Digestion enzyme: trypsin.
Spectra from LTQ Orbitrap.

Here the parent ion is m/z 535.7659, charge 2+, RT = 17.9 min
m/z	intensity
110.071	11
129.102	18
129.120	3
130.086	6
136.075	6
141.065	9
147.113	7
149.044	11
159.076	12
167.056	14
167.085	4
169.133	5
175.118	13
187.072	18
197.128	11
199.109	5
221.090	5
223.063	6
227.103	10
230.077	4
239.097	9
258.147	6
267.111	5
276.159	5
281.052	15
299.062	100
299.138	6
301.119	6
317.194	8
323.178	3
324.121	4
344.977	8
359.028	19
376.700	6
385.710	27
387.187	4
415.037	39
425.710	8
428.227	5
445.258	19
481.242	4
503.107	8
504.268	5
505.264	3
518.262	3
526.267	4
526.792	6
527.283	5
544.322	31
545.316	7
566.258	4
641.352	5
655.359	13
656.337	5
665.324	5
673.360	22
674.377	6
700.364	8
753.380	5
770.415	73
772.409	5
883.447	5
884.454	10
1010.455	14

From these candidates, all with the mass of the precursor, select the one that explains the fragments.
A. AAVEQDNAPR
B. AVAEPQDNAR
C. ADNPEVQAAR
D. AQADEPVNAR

(C)
Matched b and y ions stand at 1 for A, 1 for B, 10 for C and 1 for D.

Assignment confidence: secure, 99%
Labelled peaks: 159.076 (a2), 175.118 (y1), 187.072 (b2), 301.119 (b3), 317.194 (y3), 376.700 (y7-18(2+)), 385.710 (y7(2+)), 428.227 (y4-17), 445.258 (y4), 527.283 (y5-17), 544.322 (y5), 655.359 (y6-18), 656.337 (y6-17), 673.360 (y6), 753.380 (y7-17), 770.415 (y7), 884.454 (y8)